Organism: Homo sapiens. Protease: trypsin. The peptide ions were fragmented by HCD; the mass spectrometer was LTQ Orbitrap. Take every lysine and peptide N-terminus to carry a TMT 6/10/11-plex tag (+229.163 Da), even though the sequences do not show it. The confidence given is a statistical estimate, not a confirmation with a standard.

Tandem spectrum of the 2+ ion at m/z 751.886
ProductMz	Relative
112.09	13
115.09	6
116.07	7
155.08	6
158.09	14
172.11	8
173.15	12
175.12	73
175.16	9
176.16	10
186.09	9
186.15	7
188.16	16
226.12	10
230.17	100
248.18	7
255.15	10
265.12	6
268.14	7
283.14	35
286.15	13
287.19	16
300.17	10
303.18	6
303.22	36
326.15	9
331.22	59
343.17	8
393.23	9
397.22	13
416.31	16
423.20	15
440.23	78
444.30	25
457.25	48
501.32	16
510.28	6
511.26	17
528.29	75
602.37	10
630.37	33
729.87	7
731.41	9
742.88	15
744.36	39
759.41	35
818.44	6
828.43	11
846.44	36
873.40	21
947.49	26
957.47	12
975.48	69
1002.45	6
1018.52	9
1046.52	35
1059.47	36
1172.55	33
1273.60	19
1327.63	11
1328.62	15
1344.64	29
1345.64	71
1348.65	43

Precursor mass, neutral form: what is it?
With 1.00728 as the proton mass, (m/z − 1.00728) × 2 = 1501.757 Da.

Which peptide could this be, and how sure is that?
TLGEESEAPGQR (0.99)

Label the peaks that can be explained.
112.09 [R-NH3 immonium], 155.08 [int. PG], 158.09 [y1-NH3], 175.12 [y1], 186.09 [int. GQ], 226.12 [int. APG], 230.17 [intact tag], 283.14 [int. PGQ], 286.15 [y2-NH3], 303.18 [y2], 303.22 [a1], 331.22 [b1], 343.17 [y3-NH3], 416.31 [a2], 440.23 [y4-NH3], 444.30 [b2], 457.25 [y4], 501.32 [b3], 511.26 [y5-NH3], 528.29 [y5], 602.37 [a4], 630.37 [b4], 731.41 [a5], 742.88 [p-H2O++], 744.36 [y7], 759.41 [b5], 818.44 [a6], 828.43 [b6-H2O], 846.44 [b6], 873.40 [y8], 947.49 [a7], 957.47 [b7-H2O], 975.48 [b7], 1002.45 [y9], 1018.52 [a8], 1046.52 [b8], 1059.47 [y10], 1172.55 [y11]

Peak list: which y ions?
y1, y2, y4, y5, y7, y8, y9, y10 and y11.